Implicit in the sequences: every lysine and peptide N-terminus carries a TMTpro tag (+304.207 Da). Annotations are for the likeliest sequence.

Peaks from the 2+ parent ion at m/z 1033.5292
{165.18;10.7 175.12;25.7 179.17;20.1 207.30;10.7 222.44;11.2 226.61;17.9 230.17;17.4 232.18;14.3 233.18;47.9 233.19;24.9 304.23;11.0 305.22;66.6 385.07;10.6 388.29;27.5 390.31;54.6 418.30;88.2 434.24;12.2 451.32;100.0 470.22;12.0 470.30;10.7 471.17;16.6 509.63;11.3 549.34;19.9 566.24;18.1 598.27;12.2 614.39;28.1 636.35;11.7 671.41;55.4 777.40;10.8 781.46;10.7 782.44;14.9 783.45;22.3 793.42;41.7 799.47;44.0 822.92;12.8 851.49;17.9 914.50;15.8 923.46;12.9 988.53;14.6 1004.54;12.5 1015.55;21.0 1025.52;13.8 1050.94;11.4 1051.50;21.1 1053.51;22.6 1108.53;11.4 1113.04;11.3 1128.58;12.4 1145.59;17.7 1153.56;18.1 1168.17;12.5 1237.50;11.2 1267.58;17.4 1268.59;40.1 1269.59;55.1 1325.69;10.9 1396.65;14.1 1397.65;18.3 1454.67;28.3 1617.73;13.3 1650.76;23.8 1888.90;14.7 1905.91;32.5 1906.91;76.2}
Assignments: 451.32 y1 | 418.30 b1 | 305.22 whole tag | 671.41 y3 | 390.31 a1 | 799.47 y4 | 793.42 b4 | 614.39 y2 | 1051.50 b6 | 1015.55 y6 | 549.34 b2 | 1267.58 b8 | 914.50 y5 | 782.44 y4-NH3 | 781.46 y4-H2O
What it could be: {"LMEDEETDQGYK": "confident"}
Modifications: only the fixed ones
Calculated mass: 2065.0171 Da
Intensity explained: 39%
Bond coverage: 9 of 11
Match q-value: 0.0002
Source protein: Coilin (Coil, Q5SU73)
Residues: 116-127
Stretches of unproven order: E3-D4

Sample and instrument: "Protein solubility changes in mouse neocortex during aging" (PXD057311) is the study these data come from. Biological source: Mus musculus. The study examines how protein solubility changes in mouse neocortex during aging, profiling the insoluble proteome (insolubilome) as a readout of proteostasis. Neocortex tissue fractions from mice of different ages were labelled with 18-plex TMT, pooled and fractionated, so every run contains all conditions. Sample details: run type: fraction series; material: neocortex; fraction: basic pH fraction 42. Cleaved with trypsin. Fragmentation by HCD; spectra measured on Orbitrap Exploris 480.